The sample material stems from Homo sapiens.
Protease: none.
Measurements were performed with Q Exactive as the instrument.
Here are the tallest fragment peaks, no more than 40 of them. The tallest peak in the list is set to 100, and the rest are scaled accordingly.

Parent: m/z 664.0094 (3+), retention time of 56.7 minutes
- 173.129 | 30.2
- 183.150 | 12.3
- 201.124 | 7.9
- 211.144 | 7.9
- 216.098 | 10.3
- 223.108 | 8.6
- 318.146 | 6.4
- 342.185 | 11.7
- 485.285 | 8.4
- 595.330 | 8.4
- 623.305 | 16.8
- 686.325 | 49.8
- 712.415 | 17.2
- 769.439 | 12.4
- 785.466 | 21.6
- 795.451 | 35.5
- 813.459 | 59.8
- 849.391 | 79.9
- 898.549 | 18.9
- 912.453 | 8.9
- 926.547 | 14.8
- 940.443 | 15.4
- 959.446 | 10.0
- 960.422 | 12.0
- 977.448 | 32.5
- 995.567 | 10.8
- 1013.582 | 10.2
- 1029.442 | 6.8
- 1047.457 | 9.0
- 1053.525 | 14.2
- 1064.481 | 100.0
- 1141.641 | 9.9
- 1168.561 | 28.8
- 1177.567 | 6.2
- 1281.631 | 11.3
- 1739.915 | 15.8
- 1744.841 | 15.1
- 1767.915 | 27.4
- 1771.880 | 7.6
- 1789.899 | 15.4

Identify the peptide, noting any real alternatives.
  SLQRLNTLSQYSRYGFG (prob. 0.99)

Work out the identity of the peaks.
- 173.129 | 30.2 a2
- 183.150 | 12.3 ?
- 201.124 | 7.9 b2
- 211.144 | 7.9 ?
- 216.098 | 10.3 internal NT
- 223.108 | 8.6 y2
- 318.146 | 6.4 ?
- 342.185 | 11.7 ?
- 485.285 | 8.4 b4
- 595.330 | 8.4 ?
- 623.305 | 16.8 ?
- 686.325 | 49.8 y6
- 712.415 | 17.2 b6
- 769.439 | 12.4 ?
- 785.466 | 21.6 a7
- 795.451 | 35.5 b7-H2O
- 813.459 | 59.8 b7
- 849.391 | 79.9 y7
- 898.549 | 18.9 a8
- 912.453 | 8.9 ?
- 926.547 | 14.8 b8
- 940.443 | 15.4 ?
- 959.446 | 10.0 y8-H2O
- 960.422 | 12.0 y8-NH3
- 977.448 | 32.5 y8
- 995.567 | 10.8 b9-H2O
- 1013.582 | 10.2 b9
- 1029.442 | 6.8 ?
- 1047.457 | 9.0 y9-NH3
- 1053.525 | 14.2 ?
- 1064.481 | 100.0 y9
- 1141.641 | 9.9 b10
- 1168.561 | 28.8 ?
- 1177.567 | 6.2 y10
- 1281.631 | 11.3 ?
- 1739.915 | 15.8 a15
- 1744.841 | 15.1 ?
- 1767.915 | 27.4 b15
- 1771.880 | 7.6 y15-H2O
- 1789.899 | 15.4 y15

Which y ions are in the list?
y2, y6, y7, y8, y9, y10 and y15.

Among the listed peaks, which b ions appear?
b2, b4, b6, b7, b8, b9, b10 and b15.